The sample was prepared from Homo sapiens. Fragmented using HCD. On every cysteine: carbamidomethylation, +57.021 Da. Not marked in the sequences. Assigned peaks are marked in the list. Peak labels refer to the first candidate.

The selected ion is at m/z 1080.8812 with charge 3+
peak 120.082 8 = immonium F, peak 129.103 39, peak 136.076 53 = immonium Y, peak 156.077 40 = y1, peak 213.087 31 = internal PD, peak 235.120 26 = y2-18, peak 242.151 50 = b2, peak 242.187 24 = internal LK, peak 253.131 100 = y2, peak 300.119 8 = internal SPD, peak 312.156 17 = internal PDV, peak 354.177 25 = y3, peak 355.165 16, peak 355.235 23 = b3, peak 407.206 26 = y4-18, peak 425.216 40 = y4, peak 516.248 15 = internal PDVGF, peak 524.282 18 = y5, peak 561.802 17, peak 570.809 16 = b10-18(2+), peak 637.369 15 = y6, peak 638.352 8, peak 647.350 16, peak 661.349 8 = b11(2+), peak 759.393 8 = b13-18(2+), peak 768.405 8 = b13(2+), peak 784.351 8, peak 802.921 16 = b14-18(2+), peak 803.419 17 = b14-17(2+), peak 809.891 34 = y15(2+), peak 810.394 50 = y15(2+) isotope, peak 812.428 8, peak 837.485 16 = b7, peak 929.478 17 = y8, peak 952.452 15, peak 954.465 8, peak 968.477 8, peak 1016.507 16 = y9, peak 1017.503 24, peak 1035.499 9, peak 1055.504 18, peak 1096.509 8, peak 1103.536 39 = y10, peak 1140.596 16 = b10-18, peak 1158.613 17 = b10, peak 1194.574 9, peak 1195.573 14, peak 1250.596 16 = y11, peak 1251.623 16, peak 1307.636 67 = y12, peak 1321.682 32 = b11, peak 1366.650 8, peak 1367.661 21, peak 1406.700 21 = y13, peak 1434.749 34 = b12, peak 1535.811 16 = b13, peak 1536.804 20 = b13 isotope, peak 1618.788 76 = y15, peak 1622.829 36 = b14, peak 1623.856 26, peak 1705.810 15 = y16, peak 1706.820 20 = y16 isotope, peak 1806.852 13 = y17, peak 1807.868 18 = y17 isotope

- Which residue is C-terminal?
  H (histidine).

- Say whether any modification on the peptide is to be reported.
  No.

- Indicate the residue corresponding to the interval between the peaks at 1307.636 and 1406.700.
  Subtraction gives 99.064, which matches the residue mass of valine (V) (99.068).

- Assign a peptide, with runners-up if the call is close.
  IQLKPEQFSSYLTSPDVGFSSYELVATPH
Chance of being right: 99%

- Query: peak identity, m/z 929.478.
  It is y8 at m/z 929.478: the last 8 residues (YELVATPH), charge 1+.

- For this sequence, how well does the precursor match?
  Theoretical m/z = 1080.8748, thus error = +5.9 ppm.